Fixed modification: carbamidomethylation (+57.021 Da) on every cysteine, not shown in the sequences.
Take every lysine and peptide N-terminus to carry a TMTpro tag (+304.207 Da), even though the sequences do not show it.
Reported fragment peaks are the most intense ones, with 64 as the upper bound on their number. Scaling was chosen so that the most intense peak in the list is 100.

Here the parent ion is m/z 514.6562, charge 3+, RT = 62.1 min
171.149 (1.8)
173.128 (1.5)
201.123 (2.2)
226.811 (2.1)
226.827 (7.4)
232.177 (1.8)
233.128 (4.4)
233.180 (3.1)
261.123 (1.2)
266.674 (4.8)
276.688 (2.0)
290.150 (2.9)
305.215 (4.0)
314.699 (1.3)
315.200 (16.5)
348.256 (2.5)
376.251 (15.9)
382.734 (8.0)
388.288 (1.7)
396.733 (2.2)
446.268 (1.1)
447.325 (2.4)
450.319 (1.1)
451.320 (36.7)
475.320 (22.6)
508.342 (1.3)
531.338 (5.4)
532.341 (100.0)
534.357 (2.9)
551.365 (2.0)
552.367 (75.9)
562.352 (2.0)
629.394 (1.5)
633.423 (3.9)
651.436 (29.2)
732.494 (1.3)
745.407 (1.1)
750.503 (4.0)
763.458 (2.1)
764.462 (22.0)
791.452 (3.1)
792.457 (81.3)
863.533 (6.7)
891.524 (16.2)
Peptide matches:
- AVGPYVVTK, 99%
Chemical formula: C60[13C]14H122N12[15N]4O18 | Theoretical neutral mass: 1540.9474 Da | Share of listed intensity explained: 86% | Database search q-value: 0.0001 | Measured neutral mass: 1540.947 Da | Residues the ladder does not order: none
Matched peaks:
171.149 (1.8) = ?
173.128 (1.5) = VT-CO internal
201.123 (2.2) = VT internal
226.811 (2.1) = ?
226.827 (7.4) = ?
232.177 (1.8) = ?
233.128 (4.4) = PY-CO internal
233.180 (3.1) = ?
261.123 (1.2) = PY internal
266.674 (4.8) = ?
276.688 (2.0) = y2++
290.150 (2.9) = ?
305.215 (4.0) = intact tag
314.699 (1.3) = ?
315.200 (16.5) = ?
348.256 (2.5) = a1
376.251 (15.9) = b1
382.734 (8.0) = ?
388.288 (1.7) = ?
396.733 (2.2) = ?
446.268 (1.1) = ?
447.325 (2.4) = a2
450.319 (1.1) = ?
451.320 (36.7) = y1
475.320 (22.6) = b2
508.342 (1.3) = ?
531.338 (5.4) = ?
532.341 (100.0) = b3
534.357 (2.9) = y2-H2O
551.365 (2.0) = ?
552.367 (75.9) = y2
562.352 (2.0) = ?
629.394 (1.5) = b4
633.423 (3.9) = y3-H2O
651.436 (29.2) = y3
732.494 (1.3) = y4-H2O
745.407 (1.1) = ?
750.503 (4.0) = y4
763.458 (2.1) = ?
764.462 (22.0) = a5
791.452 (3.1) = ?
792.457 (81.3) = b5
863.533 (6.7) = a6
891.524 (16.2) = b6

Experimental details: Proteins were subjected to digestion with trypsin. Analysis was carried out on Orbitrap Fusion Lumos.